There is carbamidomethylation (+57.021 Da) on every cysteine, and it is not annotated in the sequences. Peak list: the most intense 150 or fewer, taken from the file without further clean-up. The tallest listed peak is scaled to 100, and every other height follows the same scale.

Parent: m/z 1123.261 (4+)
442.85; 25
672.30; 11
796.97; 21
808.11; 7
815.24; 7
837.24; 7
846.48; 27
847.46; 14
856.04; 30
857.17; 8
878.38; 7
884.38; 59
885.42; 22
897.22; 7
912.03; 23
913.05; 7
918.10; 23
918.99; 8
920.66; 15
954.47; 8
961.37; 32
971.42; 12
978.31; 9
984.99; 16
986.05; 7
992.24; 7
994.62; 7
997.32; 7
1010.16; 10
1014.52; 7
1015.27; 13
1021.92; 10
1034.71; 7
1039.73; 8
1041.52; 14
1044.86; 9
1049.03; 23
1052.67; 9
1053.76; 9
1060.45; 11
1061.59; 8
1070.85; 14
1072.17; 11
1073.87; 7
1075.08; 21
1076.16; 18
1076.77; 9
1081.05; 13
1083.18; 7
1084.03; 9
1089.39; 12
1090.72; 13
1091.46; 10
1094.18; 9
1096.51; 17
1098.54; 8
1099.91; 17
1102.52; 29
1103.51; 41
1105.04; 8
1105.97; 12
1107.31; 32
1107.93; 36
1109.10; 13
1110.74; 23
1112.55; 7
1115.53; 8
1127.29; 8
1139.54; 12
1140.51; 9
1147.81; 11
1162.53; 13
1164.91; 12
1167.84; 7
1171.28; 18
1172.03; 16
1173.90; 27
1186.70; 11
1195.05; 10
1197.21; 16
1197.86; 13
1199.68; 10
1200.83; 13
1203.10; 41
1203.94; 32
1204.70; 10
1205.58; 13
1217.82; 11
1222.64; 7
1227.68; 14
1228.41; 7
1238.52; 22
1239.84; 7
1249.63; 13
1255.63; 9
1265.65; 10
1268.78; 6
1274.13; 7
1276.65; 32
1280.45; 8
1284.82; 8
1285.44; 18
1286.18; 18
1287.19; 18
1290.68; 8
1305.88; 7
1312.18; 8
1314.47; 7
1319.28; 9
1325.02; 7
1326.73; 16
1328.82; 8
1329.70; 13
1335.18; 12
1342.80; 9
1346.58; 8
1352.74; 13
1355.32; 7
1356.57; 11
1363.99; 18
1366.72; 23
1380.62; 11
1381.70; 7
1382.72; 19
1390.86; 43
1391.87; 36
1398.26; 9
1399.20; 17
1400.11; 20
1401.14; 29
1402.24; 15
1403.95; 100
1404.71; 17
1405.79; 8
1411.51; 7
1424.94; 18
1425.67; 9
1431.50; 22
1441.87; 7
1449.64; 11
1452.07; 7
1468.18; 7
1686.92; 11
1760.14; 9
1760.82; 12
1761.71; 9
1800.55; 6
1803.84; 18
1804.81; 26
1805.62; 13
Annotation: y6 (672.30), y8 (884.38), y8^2 (442.85), y9 (971.42), y15^2 (856.04), y24^2 (1400.11), y25^2 (1449.64), b14^2 (796.97), b15^2 (846.48), b16^2 (912.03), b17^2 (961.37), b19^2 (1075.08), b20^2 (1139.54), b21^2 (1197.21), b24^2 (1390.86), b29^2 (1686.92), b30^2 (1760.14), b31^2 (1803.84), b31^3 (1203.10), b37^3 (1403.95), y19^2 or b10 (1107.31), y8 13C (885.42)
Rank 1: FAESTEISELSHNFVMVNLEDEEEPK(+8)DEDFSPDGGYIPR(+10)
Match confidence: very high
PTMs: a heavy SILAC label on K26 and a heavy SILAC label on R39 | Backbone bonds with an ion: 13 of 38 | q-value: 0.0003 | From protein: Thioredoxin domain-containing protein 12 (TXNDC12, O95881) | Position in protein: 76-114 | Organism: Homo sapiens | Observed mass: 4489.015 Da

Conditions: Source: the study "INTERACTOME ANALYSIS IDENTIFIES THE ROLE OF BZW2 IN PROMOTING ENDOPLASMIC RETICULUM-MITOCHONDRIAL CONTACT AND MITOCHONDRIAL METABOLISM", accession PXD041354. Organism: Homo sapiens. Conditions of this sample: strain: HEK293; material: cells; genotype: stable BZW2 expression; extract: anti-FLAG immunoprecipitation. The protein sample was treated with trypsin for digestion. Run on Orbitrap Fusion, fragmented with CID. The fragment scans are low resolution (about ±0.5 m/z).